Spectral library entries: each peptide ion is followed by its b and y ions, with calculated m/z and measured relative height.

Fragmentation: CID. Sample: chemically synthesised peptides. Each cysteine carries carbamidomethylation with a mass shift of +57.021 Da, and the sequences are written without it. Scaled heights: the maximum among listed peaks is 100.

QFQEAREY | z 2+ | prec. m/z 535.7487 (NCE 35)
182.08:10 <y1>
276.13:14 <b2>
311.12:15 <y2>
334.16:1 <y5^2>
380.69:4 <b6^2>
398.19:19 <y6^2>
404.19:16 <b3>
445.21:14 <b7^2>
467.22:100 <y3>
471.72:12 <y7^2>
604.27:2 <b5>
667.30:73 <y5>
760.37:9 <b6>
795.36:36 <y6>
889.42:4 <b7>
942.43:3 <y7>

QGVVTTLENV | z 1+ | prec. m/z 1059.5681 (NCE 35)
361.17:3 <y3>
384.22:8 <b4>
474.26:12 <y4>
485.27:17 <b5>
575.30:32 <y5>
586.32:12 <b6>
676.35:84 <y6>
699.40:62 <b7>
775.42:61 <y7>
828.45:95 <b8>
874.49:6 <y8>
931.51:2 <y9>
942.49:100 <b9>

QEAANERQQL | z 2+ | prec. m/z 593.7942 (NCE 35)
258.11:22 <b2>
260.16:20 <y2>
329.15:16 <b3>
337.19:2 <y5^2>
388.22:16 <y3>
394.21:3 <y6^2>
400.18:30 <b4>
400.19:30 <b7^2>
429.73:28 <y7^2>
464.22:45 <b8^2>
465.24:28 <y8^2>
528.25:100 <b9^2>
529.76:1 <y9^2>
544.32:85 <y4>
643.27:6 <b6>
673.36:38 <y5>
787.41:93 <y6>
799.37:18 <b7>
858.44:31 <y7>
927.43:16 <b8>
929.48:67 <y8>
1055.49:1 <b9>
1058.52:2 <y9>

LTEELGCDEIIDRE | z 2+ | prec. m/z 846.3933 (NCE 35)
304.16:8 <y2>
344.18:1 <b3>
419.19:29 <y3>
445.22:1 <y7^2>
473.22:11 <b4>
525.23:1 <y8^2>
532.27:37 <y4>
553.74:1 <y9^2>
586.31:12 <b5>
610.28:3 <y10^2>
643.33:5 <b6>
645.36:13 <y5>
674.81:3 <y11^2>
739.33:15 <y12^2>
772.87:26 <b13^2>
774.40:10 <y6>
789.85:5 <y13^2>
803.36:5 <b7>
889.43:16 <y7>
918.39:7 <b8>
1047.43:7 <b9>
1049.46:21 <y8>
1106.48:100 <y9>
1160.51:22 <b10>
1219.56:25 <y10>
1273.60:19 <b11>
1348.60:10 <y11>
1388.62:6 <b12>
1477.65:4 <y12>
1544.73:1 <b13>
1578.70:1 <y13>

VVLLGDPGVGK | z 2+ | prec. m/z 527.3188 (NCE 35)
199.14:23 <b2>
204.13:4 <y2>
229.14:1 <y5^2>
286.66:1 <y6^2>
303.20:1 <y3>
312.23:34 <b3>
315.17:1 <y7^2>
360.22:1 <y4>
371.71:1 <y8^2>
425.31:38 <b4>
428.25:37 <y9^2>
457.28:20 <y5>
477.78:5 <y10^2>
482.33:6 <b5>
572.30:9 <y6>
597.36:10 <b6>
629.33:100 <y7>
694.41:1 <b7>
742.41:40 <y8>
751.43:1 <b8>
850.50:10 <b9>
855.49:76 <y9>
907.52:1 <b10>
954.56:1 <y10>

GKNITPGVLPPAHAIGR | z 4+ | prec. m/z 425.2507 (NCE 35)
173.12:1 <y3^2>
175.12:1 <y1>
185.11:1 <y5^3>
186.12:1 <b2>
207.13:1 <b4^2>
232.14:2 <y2>
241.14:1 <y7^3>
257.65:10 <b5^2>
273.49:6 <y8^3>
277.16:1 <y5^2>
300.17:1 <b3>
306.18:2 <b6^2>
311.19:13 <y9^3>
312.68:1 <y6^2>
334.69:2 <b7^2>
344.21:2 <y10^3>
345.22:1 <y3>
361.21:4 <y7^2>
363.22:1 <y11^3>
384.22:18 <b8^2>
395.57:100 <y12^3>
409.74:67 <y8^2>
413.25:4 <b4>
416.26:5 <y4>
428.25:1 <b13^3>
429.25:1 <y13^3>
440.77:25 <b9^2>
466.28:19 <y9^2>
466.95:12 <y14^3>
489.29:1 <b10^2>
504.96:1 <y15^3>
508.63:1 <b16^3>
514.30:19 <b5>
515.81:9 <y10^2>
544.32:8 <y11^2>
547.66:1 <y16^3>
553.32:1 <y5>
573.34:1 <b12^2>
592.85:20 <y12^2>
611.35:1 <b6>
624.36:1 <y6>
643.37:1 <y13^2>
668.37:1 <b7>
677.39:1 <b14^2>
721.41:1 <y7>
767.44:6 <b8>
818.46:1 <y8>
880.53:1 <b9>
1030.62:1 <y10>

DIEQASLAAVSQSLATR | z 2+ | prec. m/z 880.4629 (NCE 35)
276.17:10 <y2>
347.20:10 <y3>
358.16:5 <b3>
431.24:2 <y8^2>
460.29:11 <y4>
486.22:3 <b4>
502.28:5 <y10^2>
547.32:24 <y5>
557.26:10 <b5>
602.34:6 <y12^2>
644.29:10 <b6>
675.38:100 <y6>
701.89:12 <y14^2>
757.37:23 <b7>
762.41:84 <y7>
766.41:41 <y15^2>
822.95:42 <y16^2>
828.41:52 <b8>
861.48:73 <y8>
899.45:29 <b9>
932.52:62 <y9>
998.52:43 <b10>
1003.55:47 <y10>
1085.55:51 <b11>
1116.64:18 <y11>
1203.67:16 <y12>
1213.61:12 <b12>
1274.71:5 <y13>
1300.64:6 <b13>
1402.76:3 <y14>
1413.72:4 <b14>
1484.76:13 <b15>
1531.81:2 <y15>
1585.81:17 <b16>

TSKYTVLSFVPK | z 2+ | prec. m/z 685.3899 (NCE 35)
244.17:42 <y2>
317.18:9 <b3>
340.68:1 <b6^2>
343.23:10 <y3>
345.71:1 <y6^2>
395.25:1 <y7^2>
397.23:1 <b7^2>
440.74:1 <b8^2>
480.25:34 <b4>
490.30:9 <y4>
514.28:1 <b9^2>
527.30:1 <y9^2>
577.33:36 <y5>
581.29:9 <b5>
591.35:82 <y10^2>
612.34:4 <b11^2>
634.87:12 <y11^2>
680.36:4 <b6>
690.42:16 <y6>
789.49:25 <y7>
793.45:22 <b7>
880.48:7 <b8>
890.53:84 <y8>
1027.55:12 <b9>
1053.60:100 <y9>
1126.61:86 <b10>
1181.69:5 <y10>
1223.67:1 <b11>
1268.72:1 <y11>

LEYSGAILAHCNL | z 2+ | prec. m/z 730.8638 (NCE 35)
243.13:15 <b2>
246.14:2 <y2>
364.18:2 <y6^2>
406.18:19 <y3>
406.20:19 <b3>
456.24:5 <y8^2>
493.23:11 <b4>
528.27:8 <y10^2>
528.28:8 <b10^2>
543.23:100 <y4>
550.25:7 <b5>
608.29:15 <b11^2>
609.80:75 <y11^2>
614.27:88 <y5>
621.29:37 <b6>
665.32:79 <b12^2>
674.32:52 <y12^2>
734.37:7 <b7>
840.44:50 <y7>
847.46:55 <b8>
911.48:22 <y8>
918.49:53 <b9>
968.50:35 <y9>
1055.53:44 <y10>
1055.55:44 <b10>
1215.58:6 <b11>
1218.59:31 <y11>
1329.63:1 <b12>
1347.64:2 <y12>

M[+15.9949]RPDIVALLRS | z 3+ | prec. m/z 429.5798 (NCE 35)
188.12:1 <y3^2>
201.10:4 <b3^2>
244.66:8 <y4^2>
262.15:11 <y2>
280.18:21 <y5^2>
304.14:1 <b2>
315.16:5 <b5^2>
329.72:14 <y6^2>
364.69:63 <b6^2>
375.24:55 <y3>
386.26:12 <y7^2>
400.21:73 <b7^2>
401.20:60 <b3>
443.77:1 <y8^2>
456.75:83 <b8^2>
488.32:46 <y4>
492.30:1 <y9^2>
513.29:27 <b9^2>
516.22:2 <b4>
559.36:63 <y5>
570.35:1 <y10^2>
591.34:100 <b10^2>
629.31:33 <b5>
658.42:3 <y6>
728.38:18 <b6>
771.51:1 <y7>
799.41:12 <b7>
912.50:1 <b8>

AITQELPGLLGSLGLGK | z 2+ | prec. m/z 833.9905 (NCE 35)
286.18:1 <b3>
317.22:1 <y3>
374.24:3 <y4>
414.23:1 <b4>
429.28:1 <y9^2>
487.32:2 <y5>
506.31:1 <y11^2>
543.28:10 <b5>
562.86:1 <y12^2>
574.36:2 <y6>
627.38:1 <y13^2>
631.38:15 <y7>
656.36:21 <b6>
691.41:3 <y14^2>
741.93:13 <y15^2>
744.46:11 <y8>
753.41:1 <b7>
798.47:1 <y16^2>
810.44:1 <b8>
857.55:2 <y9>
914.57:4 <y10>
923.52:7 <b9>
1011.62:100 <y11>
1036.60:9 <b10>
1093.63:2 <b11>
1124.70:16 <y12>
1180.66:1 <b12>
1253.75:6 <y13>
1293.74:2 <b13>
1350.76:1 <b14>
1381.80:1 <y14>
1463.85:3 <b15>
1482.85:1 <y15>
1520.87:1 <b16>